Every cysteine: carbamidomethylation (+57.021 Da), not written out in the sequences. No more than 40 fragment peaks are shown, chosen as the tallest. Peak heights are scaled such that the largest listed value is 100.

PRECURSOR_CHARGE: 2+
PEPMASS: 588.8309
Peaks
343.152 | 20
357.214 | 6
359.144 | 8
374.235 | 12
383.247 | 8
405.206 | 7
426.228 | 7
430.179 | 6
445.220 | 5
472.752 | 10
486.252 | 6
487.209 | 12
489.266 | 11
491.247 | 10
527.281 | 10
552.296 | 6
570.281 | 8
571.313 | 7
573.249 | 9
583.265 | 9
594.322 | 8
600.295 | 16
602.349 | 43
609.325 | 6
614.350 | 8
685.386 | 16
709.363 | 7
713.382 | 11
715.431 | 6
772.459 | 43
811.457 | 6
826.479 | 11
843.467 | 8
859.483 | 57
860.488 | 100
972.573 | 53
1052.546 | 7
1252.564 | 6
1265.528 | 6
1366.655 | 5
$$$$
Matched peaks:
374.235 y3 +NIK
489.266 y4 +D
602.349 y5 +L
715.431 y6 +L
772.459 y7 +G
859.483 y8 +S
972.573 y9 +L
405.206 b4
357.214 y3-NH3
Matches:
* GFLSGLLDNIK - 0.99
Molecular formula: C54H89N13O16 | Calculated mass: 1175.6550 Da | Cleavages seen: 7 of 10 | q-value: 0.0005 | Protein: Mitochondrial import inner membrane translocase subunit TIM44 (Timm44, O35857) | Measured neutral mass: 1175.647 Da | Residues the ladder does not order: G1-F2, N9-K11

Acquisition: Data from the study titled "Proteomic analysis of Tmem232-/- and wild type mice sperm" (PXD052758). Derived from Mus musculus. Experimental condition: material: sperm from caudal epididymis; time: 8 weeks old; multiplexed genotypes: Tmem232 knockout and wild type. The sample was digested using trypsin. Instrument: timsTOF Pro. Note that fragments of known charge are reported as if singly charged.